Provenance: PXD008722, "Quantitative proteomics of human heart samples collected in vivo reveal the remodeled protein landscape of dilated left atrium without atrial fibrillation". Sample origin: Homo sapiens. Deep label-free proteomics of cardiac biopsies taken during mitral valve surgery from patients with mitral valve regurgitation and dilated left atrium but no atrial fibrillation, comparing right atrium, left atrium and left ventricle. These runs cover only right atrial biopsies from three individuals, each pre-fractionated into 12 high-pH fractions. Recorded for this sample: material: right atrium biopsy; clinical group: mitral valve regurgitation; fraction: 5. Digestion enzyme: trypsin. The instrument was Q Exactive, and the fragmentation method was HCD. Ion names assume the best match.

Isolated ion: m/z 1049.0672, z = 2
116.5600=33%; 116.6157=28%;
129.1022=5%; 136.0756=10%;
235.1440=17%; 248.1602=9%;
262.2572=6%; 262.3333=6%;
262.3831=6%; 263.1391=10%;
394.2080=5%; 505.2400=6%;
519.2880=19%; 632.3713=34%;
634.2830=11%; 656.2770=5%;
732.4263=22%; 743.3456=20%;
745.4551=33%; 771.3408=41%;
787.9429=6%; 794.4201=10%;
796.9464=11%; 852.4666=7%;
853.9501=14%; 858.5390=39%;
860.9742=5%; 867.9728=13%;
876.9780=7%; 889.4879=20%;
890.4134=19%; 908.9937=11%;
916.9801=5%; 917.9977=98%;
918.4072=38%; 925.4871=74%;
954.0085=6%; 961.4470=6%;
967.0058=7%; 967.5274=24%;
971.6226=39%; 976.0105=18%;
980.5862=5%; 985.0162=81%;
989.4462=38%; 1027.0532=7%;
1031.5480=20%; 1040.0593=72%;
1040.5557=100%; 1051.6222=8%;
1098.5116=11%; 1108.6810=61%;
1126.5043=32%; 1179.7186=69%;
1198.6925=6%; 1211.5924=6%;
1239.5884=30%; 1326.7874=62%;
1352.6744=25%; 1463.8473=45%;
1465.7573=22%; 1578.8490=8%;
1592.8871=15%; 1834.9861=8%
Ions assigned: y2 (248.1602), y4 (519.2880), y5 (632.3713), y6 (745.4551), y7 (858.5390), y8 (971.6226), y9 (1108.6810), y10 (1179.7186), y11 (1326.7874), y12 (1463.8473), y12++ (732.4263), y13 (1592.8871), y13++ (796.9464), y14++ (860.9742), y15++ (889.4879), y16 (1834.9861), y16++ (917.9977), y17++ (967.5274), b2 (263.1391), b5 (505.2400), b6 (634.2830), b7 (771.3408), b8 (918.4072), b9 (989.4462), b10 (1126.5043), b11 (1239.5884), b12 (1352.6744), b13 (1465.7573), b14 (1578.8490), b15++ (867.9728), b16++ (925.4871), b17++ (976.0105), y1-H2O (129.1022), y13-H2O++ (787.9429), y14-NH3++ (852.4666), y16-H2O++ (908.9937), b16-NH3++ (916.9801), b17-H2O++ (967.0058), a2 (235.1440), a7 (743.3456), a8 (890.4134), a9 (961.4470), a10 (1098.5116), a11 (1211.5924), p-H2O++ (1040.0593), p-NH3++ (1040.5557), Imm-Y (136.0756)
Putative IDs:
1) YVGGQEHFAHLLILRDTK, firm, 99%
Theoretical neutral mass: 2096.1167 Da
Mass error: +1.5 ppm
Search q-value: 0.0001
Neutral mass: 2096.120 Da